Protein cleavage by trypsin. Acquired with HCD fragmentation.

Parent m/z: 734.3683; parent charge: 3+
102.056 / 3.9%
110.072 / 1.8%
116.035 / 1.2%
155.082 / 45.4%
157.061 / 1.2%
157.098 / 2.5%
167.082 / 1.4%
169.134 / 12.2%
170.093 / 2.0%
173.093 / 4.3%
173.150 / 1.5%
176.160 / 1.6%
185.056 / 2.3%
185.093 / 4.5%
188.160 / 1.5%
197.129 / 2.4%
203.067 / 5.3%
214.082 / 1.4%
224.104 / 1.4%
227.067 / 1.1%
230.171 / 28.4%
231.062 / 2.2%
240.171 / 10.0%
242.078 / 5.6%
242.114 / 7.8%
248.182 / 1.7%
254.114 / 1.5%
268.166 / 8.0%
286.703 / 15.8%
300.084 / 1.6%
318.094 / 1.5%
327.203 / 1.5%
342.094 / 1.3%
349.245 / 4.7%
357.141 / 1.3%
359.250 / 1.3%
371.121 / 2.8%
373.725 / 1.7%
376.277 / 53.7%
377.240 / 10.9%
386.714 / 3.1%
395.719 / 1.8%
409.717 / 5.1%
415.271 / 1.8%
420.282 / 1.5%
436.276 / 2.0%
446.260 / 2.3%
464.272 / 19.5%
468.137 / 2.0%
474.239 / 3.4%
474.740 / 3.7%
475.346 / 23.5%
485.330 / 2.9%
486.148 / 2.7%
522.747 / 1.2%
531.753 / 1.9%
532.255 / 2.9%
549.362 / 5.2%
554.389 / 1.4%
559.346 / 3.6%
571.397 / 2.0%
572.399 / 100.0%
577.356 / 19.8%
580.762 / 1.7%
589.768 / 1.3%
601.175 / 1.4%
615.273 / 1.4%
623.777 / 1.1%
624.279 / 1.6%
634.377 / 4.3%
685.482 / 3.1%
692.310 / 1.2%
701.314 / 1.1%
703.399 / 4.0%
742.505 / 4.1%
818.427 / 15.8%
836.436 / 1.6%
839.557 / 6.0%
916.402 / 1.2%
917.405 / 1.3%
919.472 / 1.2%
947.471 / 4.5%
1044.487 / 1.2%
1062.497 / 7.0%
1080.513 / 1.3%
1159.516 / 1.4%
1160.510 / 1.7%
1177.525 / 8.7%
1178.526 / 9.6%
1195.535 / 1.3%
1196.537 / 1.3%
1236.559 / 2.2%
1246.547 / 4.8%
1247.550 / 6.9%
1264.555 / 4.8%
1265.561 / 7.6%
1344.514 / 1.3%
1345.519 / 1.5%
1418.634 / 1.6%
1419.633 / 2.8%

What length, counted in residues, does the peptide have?
It has 16 residues.

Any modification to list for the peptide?
Yes. Modification entry: a TMT 6/10/11-plex tag on the N-terminus, phosphorylation on S5 and a TMT 6/10/11-plex tag on K16.

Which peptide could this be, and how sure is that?
#1 [+229.1629]-FSIGS[+79.9663]DEDDSPGLPVK[+229.1629], near certain, 99%

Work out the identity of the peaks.
102.056 [immonium E], 155.082 [int(PG)], 157.098 [int(SP-CO)], 167.082 [int(SP-H2O)], 169.134 [int(PV-CO)], 185.056 [int(DS-H2O)], 185.093 [int(SP)], 197.129 [int(PV)], 203.067 [int(DS)], 224.104 [int(SPG-H2O)], 230.171 [whole tag], 231.062 [int(DD)], 242.114 [int(SPG)], 268.166 [int(PGL)], 286.703 [y3++], 300.084 [int(DDS-H2O)], 318.094 [int(DDS)], 349.245 [a1], 357.141 [int(DSPG)], 359.250 [y1-NH3], 376.277 [y1], 377.240 [b1], 420.282 [y6++], 436.276 [a2], 446.260 [b2-H2O], 464.272 [b2], 475.346 [y2], 549.362 [a3], 554.389 [y3-H2O], 559.346 [b3-H2O], 572.399 [y3], 577.356 [b3], 634.377 [b4], 685.482 [y4], 703.399 [b5-H3PO4], 742.505 [y5], 818.427 [b6-H3PO4], 839.557 [y6], 916.402 [b6], 917.405 [b6 13C], 947.471 [b7-H3PO4], 1062.497 [b8-H3PO4], 1177.525 [b9-H3PO4], 1178.526 [b9-H3PO4 13C], 1264.555 [b10-H3PO4], 1344.514 [b10-H2O], 1345.519 [b10-H2O 13C], 1418.634 [b12-H3PO4]

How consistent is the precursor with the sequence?
The theoretical value, m/z 734.3642, yields a relative error of +5.6 ppm.

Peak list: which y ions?
y1, y2, y3, y4, y5 and y6.